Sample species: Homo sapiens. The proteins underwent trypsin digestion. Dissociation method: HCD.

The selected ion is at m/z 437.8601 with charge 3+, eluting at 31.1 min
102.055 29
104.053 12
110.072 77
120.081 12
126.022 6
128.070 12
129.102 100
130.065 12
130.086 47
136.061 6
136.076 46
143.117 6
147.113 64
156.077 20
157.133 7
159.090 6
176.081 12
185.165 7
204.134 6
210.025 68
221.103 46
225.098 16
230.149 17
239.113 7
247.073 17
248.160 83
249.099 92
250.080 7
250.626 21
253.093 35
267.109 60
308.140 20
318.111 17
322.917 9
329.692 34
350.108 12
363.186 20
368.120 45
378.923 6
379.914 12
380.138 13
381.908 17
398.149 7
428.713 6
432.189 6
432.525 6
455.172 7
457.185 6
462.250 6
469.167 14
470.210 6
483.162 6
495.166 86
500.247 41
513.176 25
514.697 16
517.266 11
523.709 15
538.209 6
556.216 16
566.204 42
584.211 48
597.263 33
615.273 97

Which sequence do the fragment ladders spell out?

With m/z 437.8601 and charge 3+, the precursor has a neutral mass of 1310.558 Da.

The y series is read from the C-terminus and starts from water plus a proton (19.018):
y1 147.113: +128.095 = K
y2 248.160: +101.047 = T
y3 363.186: +115.026 = D
y4 500.247: +137.061 = H
y5 615.273: +115.026 = a gap consistent with D
The gap from the last y ion to the whole peptide (MH+) is 696.29, which corresponds to a gap of unknown composition

b ladder, starting at 1.007 for a proton, read from the N-terminus:
b2 267.109: +266.102 = a gap that could be E + H
b3 398.149: +131.040 = M
b4 513.176: +115.027 = D
b5 584.211: +71.035 = A

Across the two ladders, b 584.211 to the complement of y 615.273: 113.09 = L/I

Partial sequence: [gap 266.102]MDAL[gap 115.026]HDTK. I and L are not distinguished.

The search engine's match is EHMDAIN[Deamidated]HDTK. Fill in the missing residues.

EH accounts for the 266.102 gap (calc. 266.102).
N[Deamidated] accounts for the 115.026 gap (calc. 115.027).
Calculated mass 1310.556 Da; observed 1310.558 Da.

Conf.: very strong
Peak labels: y_1 +K (147.11); y_2 +T (248.16); y_3 +D (363.19); y_4 +H (500.25); y_4^2 (250.63); y_5 +N[Deamidated] (615.27); y_5^2 (308.14); b_2 +EH (267.11); b_3 +M (398.15); b_4 +D (513.18); b_5 +A (584.21); y_1-18 (129.10); y_1-17 (130.09); y_2-18 (230.15); y_5-18 (597.26); b_2-18 (249.10); b_3-18 (380.14); b_4-18 (495.17); b_5-18 (566.20); a_1 (102.06); a_2 (239.11); a_5 (556.22); internal-N[Deamidated]H-28 (225.10); internal-MD (247.07); internal-N[Deamidated]H (253.09); internal-MDA (318.11); internal-N[Deamidated]HD (368.12); internal-HMDA (455.17); internal-N[Deamidated]HDT (469.17); imm M (104.05); imm H (110.07)